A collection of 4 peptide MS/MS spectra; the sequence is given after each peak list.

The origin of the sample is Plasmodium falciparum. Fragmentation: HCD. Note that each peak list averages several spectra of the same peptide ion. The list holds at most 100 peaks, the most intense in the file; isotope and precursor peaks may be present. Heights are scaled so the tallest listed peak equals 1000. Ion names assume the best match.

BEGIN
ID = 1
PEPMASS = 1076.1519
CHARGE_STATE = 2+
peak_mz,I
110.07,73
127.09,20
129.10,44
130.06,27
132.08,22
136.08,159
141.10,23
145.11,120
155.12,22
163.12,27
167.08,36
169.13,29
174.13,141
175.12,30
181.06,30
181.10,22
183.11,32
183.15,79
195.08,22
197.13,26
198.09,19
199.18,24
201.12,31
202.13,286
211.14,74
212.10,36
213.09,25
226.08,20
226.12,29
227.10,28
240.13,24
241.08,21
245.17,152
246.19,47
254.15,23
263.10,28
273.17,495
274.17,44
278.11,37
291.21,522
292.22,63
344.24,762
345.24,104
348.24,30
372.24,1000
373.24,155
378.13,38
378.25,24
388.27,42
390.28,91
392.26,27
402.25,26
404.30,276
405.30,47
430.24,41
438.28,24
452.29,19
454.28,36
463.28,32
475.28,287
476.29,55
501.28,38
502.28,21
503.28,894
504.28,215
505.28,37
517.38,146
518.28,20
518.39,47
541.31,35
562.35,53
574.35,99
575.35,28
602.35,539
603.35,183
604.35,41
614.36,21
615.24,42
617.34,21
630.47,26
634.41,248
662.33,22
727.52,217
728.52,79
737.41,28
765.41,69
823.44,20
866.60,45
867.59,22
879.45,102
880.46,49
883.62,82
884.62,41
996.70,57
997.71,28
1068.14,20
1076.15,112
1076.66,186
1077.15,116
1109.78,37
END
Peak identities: 372.24 b3, 503.28 b4, 344.24 a3, 602.35 b5, 291.21 y1, 273.17 b2, 475.28 a4, 202.13 b1, 404.30 y2, 727.52 y5, 504.28 int(NYII), 1076.66 precursor++ M+1, 603.35 b5 M+1, 136.08 immonium Y, 373.24 b3 M+1, 245.17 a2, 517.38 y3, 174.13 a1, 145.11 cleaved tag, 1077.15 precursor++ M+2, 1076.15 precursor++, 345.24 a3 M+1, 879.45 b7, 574.35 a5, 883.62 y6, 728.52 y5 M+1, 183.15 int(PI-CO), 211.14 int(PI), 765.41 b6, 292.22 y1 M+1, 996.70 y7, 476.29 a4 M+1, 880.46 b7 M+1, 518.39 y3 M+1, 405.30 y2 M+1, 866.60 y6-NH3, 274.17 b2 M+1, 604.35 b5 M+2, 884.62 y6 M+1, 278.11 int(YN), 505.28 int(NYII) M+1, 1109.78 y8, 575.35 a5 M+1, 997.71 y7 M+1, 737.41 a6, 630.47 y4, 867.59 y6-NH3 M+1
Top hit: [iTRAQ4plex]-GAVMVYNYIIRPILLK[iTRAQ4plex]
Estimated confidence: high, 99%
Next best: none found

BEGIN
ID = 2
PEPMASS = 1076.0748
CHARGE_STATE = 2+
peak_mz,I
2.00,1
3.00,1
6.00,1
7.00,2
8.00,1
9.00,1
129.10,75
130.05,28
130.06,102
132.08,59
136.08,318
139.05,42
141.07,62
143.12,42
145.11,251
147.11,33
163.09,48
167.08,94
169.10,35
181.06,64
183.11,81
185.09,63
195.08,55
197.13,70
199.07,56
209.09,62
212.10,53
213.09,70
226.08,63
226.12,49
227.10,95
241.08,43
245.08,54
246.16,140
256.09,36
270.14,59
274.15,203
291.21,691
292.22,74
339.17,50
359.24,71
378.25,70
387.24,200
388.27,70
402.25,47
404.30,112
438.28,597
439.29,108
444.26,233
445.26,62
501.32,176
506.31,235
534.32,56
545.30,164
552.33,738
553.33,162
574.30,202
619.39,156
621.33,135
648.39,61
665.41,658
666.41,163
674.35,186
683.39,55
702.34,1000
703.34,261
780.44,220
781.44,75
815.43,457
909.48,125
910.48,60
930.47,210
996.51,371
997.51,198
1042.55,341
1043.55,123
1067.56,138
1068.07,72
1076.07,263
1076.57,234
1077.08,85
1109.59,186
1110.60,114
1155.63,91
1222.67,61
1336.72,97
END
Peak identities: 702.34 b5, 552.33 y3, 291.21 y1, 665.41 y4, 438.28 y2, 815.43 b6, 996.51 y7, 1042.55 b8, 1076.07 precursor++, 703.34 b5 M+1, 145.11 cleaved tag, 1076.57 precursor++ M+1, 444.26 b3, 780.44 y5, 274.15 b1, 387.24 b2, 997.51 y7 M+1, 1109.59 y8, 674.35 a5, 666.41 y4 M+1, 553.33 y3 M+1, 246.16 a1, 1067.56 precursor-NH3++, 909.48 y6, 1043.55 b8 M+1, 1110.60 y8 M+1, 439.29 y2 M+1, 1336.72 y10, 1155.63 b9, 1077.08 precursor++ M+2, 781.44 y5 M+1, 292.22 y1 M+1, 1068.07 precursor-NH3++ M+1, 359.24 a2, 445.26 b3 M+1, 648.39 y4-NH3, 1222.67 y9, 910.48 y6 M+1, 534.32 y3-H2O, 245.08 int(ED)
Top hit: [iTRAQ4plex]-ELGEELNLLSEDINFK[iTRAQ4plex]
Estimated confidence: high, 99%
Next best: none found

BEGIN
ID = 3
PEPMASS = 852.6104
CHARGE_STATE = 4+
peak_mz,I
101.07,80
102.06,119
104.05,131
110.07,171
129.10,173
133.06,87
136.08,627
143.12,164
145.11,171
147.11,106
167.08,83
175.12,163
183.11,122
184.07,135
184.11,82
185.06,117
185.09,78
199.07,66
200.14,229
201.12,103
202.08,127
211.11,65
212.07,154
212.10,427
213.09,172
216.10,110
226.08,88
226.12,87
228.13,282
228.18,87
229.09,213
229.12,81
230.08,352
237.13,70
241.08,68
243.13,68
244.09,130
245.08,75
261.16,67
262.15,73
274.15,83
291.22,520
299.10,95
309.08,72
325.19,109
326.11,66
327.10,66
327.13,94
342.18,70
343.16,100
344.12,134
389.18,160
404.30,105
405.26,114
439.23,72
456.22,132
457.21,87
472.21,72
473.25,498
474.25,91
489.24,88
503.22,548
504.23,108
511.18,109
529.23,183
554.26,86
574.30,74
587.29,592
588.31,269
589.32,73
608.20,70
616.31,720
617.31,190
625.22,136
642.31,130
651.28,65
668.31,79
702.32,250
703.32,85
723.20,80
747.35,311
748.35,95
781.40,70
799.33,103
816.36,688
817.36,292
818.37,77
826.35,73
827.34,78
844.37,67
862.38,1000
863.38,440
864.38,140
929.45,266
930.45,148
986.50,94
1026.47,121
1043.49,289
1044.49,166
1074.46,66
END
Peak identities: 862.38 b6, 616.31 b4, 816.36 y7, 587.29 y5, 503.22 b3, 473.25 y4, 863.38 b6 M+1, 212.10 int(NP), 230.08 int(DN), 747.35 b5, 817.36 y7 M+1, 1043.49 y9, 228.13 int(NI), 588.31 a4, 929.45 y8, 702.32 y6, 200.14 int(NI-CO), 617.31 b4 M+1, 213.09 int(DP), 145.11 cleaved tag, 1044.49 y9 M+1, 175.12 y1, 389.18 b2, 930.45 y8 M+1, 864.38 b6 M+2, 184.07 int(NS-H2O), 344.12 int(NDN), 456.22 y4-NH3, 104.05 immonium M, 202.08 int(NS), 1026.47 y9-NH3, 102.06 immonium E, 325.19 int(PNI), 504.23 b3 M+1, 799.33 y7-NH3, 343.16 int(DNI), 748.35 b5 M+1, 327.13 int(PDN), 474.25 y4 M+1, 457.21 int(NIND), 554.26 int(PNIND), 703.32 y6 M+1, 274.15 b1, 184.11 int(NP-CO), 723.20 int(PDNS[Phospho]DN), 668.31 int(PNINDN), 185.09 int(DP-CO), 818.37 y7 M+2, 262.15 y2, 589.32 a4 M+1, 439.23 int(NPNI), 237.13 y4++, 342.18 int(NIN), 844.37 b6-H2O, 1074.46 b8
Top hit: [iTRAQ4plex]-EDNIMDPDNS[Phospho]DNPNINDNLNINDNPNSR
Estimated confidence: high, 99%
Next best: none found

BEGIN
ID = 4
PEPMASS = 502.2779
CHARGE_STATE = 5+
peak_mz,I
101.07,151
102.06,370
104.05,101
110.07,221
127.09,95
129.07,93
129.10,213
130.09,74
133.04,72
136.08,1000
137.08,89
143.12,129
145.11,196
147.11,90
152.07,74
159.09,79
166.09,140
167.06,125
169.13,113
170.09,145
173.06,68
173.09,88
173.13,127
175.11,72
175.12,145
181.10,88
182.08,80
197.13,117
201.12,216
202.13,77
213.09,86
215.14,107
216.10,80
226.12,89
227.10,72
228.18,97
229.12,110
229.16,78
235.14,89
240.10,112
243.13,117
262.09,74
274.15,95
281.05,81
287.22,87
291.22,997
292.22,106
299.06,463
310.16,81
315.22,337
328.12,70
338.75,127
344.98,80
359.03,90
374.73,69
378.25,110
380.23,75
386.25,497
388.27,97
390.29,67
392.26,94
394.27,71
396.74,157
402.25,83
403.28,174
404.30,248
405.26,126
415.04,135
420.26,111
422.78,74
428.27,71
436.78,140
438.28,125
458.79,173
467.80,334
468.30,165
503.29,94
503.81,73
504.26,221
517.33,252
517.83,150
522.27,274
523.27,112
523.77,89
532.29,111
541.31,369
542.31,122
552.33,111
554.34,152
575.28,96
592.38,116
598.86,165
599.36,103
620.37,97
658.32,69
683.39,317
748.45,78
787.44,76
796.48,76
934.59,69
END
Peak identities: 136.08 immonium Y, 291.22 y1, 102.06 immonium E, 541.31 b4, 315.22 b2, 467.80 y5++, 517.33 y6++, 145.11 cleaved tag, 403.28 y4++, 458.79 y5-H2O++, 468.30 y5++ M+1, 598.86 y7++, 517.83 y6++ M+1, 338.75 y3++, 542.31 b4 M+1, 292.22 y1 M+1, 599.36 y7++ M+1, 137.08 immonium Y M+1, 287.22 a2, 934.59 y5
Top hit: [iTRAQ4plex]-GLPEPTVTNEEYVEELK[iTRAQ4plex]K[iTRAQ4plex]
Estimated confidence: fairly high, 90%
Next best: none found